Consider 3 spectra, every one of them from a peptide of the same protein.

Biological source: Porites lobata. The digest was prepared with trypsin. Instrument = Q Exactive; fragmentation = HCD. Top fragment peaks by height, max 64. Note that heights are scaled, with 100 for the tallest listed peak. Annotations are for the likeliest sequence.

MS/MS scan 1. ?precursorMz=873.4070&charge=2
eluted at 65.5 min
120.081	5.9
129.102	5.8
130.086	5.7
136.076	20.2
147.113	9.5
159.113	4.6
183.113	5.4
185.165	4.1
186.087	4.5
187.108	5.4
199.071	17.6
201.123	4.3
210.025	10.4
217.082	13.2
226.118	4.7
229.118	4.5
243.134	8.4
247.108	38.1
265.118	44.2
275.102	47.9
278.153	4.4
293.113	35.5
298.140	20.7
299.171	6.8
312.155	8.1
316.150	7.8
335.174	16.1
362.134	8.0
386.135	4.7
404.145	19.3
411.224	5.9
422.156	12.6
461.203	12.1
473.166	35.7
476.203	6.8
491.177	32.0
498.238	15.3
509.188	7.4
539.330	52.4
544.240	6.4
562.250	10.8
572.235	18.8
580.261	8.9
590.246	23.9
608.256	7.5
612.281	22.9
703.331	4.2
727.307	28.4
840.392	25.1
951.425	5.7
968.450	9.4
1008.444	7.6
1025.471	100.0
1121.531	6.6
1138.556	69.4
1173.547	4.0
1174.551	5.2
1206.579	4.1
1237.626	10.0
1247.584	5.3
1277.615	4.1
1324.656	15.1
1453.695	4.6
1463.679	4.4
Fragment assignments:
1025.471  y9
1138.556  y10
275.102  b2-H2O
265.118  a2
293.113  b2
491.177  b4-H2O
727.307  y6
840.392  y7
590.246  b5-H2O
612.281  y5
298.140  ESV-H2O internal
136.076  immonium Y
404.145  b3-H2O
199.071  ES-H2O internal
335.174  y3
498.238  y4
1324.656  y12
217.082  ES internal
422.156  b3
1237.626  y11
147.113  y1
968.450  y8
580.261  a5
316.150  ESV internal
1008.444  y9-NH3
608.256  b5
509.188  b4
299.171  IGQ internal
1121.531  y10-NH3
129.102  y1-H2O
951.425  y8-NH3
130.086  y1-NH3
187.108  SV internal
1453.695  y13
159.113  SV-CO internal
229.118  ID internal
186.087  GQ internal
278.153  y2
201.123  ID-CO internal
703.331  b6-H2O
Possible identities:
1. EYESVIGQIDNYGMK 99%

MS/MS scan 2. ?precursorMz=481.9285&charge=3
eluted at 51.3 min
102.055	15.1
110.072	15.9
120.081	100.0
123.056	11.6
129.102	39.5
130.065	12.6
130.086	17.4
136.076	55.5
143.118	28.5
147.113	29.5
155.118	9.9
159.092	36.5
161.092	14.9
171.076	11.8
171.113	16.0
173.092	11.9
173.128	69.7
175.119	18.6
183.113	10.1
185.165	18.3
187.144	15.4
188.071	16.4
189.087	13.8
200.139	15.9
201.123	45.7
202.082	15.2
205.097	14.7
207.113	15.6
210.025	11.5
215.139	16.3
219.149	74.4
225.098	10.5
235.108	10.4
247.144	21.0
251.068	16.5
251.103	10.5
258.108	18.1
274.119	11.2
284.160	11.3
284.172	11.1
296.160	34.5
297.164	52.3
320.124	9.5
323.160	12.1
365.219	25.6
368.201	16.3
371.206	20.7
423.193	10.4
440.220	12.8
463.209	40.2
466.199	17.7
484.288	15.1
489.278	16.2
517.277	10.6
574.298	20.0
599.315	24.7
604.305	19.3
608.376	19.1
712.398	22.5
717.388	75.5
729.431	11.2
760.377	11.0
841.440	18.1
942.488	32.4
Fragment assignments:
173.128  a2
201.123  b2
129.102  y1-H2O
942.488  y8
147.113  y1
599.315  y5
712.398  y6
371.206  y3
841.440  y7
130.086  y1-NH3
110.072  immonium H
484.288  y4
102.055  immonium E
284.160  b3-H2O
284.172  y2
183.113  b2-H2O
Possible identities:
1. LSTSLTELDISHK 99%

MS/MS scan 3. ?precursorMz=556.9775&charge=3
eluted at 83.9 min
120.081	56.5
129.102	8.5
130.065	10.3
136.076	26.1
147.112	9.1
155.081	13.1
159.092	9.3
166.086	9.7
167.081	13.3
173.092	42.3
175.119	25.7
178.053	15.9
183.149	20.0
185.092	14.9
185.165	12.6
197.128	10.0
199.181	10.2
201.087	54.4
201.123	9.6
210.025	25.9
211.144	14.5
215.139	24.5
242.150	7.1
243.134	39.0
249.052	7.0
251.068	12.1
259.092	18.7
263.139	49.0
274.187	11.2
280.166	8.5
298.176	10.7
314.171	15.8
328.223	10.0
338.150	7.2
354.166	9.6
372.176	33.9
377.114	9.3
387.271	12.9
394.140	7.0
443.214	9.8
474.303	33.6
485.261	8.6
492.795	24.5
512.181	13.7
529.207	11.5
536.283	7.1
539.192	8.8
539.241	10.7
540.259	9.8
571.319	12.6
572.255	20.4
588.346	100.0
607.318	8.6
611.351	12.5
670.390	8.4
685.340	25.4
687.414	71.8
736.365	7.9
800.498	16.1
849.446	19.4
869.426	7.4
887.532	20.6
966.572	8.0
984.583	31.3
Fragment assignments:
588.346  y5
687.414  y6
201.087  b2
173.092  a2
243.134  EI internal
372.176  EIE internal
474.303  y4
984.583  y9
175.119  y1
685.340  b6
215.139  EI-CO internal
492.795  y9++
887.532  y8
572.255  b5
183.149  LP-CO internal
259.092  EE internal
800.498  y7
314.171  b3
185.092  PS internal
211.144  LP internal
167.081  PS-H2O internal
387.271  y3
571.319  y5-NH3
274.187  y2
298.176  LPS internal
443.214  b4
354.166  EIE-H2O internal
201.123  SI internal
485.261  IEEL internal
280.166  LPS-H2O internal
670.390  y6-NH3
966.572  y9-H2O
869.426  b8
Possible identities:
1. AEIEELPSIVNSLVR 99%

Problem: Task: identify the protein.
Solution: Glycine--tRNA ligase (PLOB_00013462, A0ABN8R6M3).

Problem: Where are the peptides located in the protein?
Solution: EYESVIGQIDNYGMK (248-262), LSTSLTELDISHK (645-657), AEIEELPSIVNSLVR (708-722).

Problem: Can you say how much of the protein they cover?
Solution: covered=43; length=745 residues; coverage=6%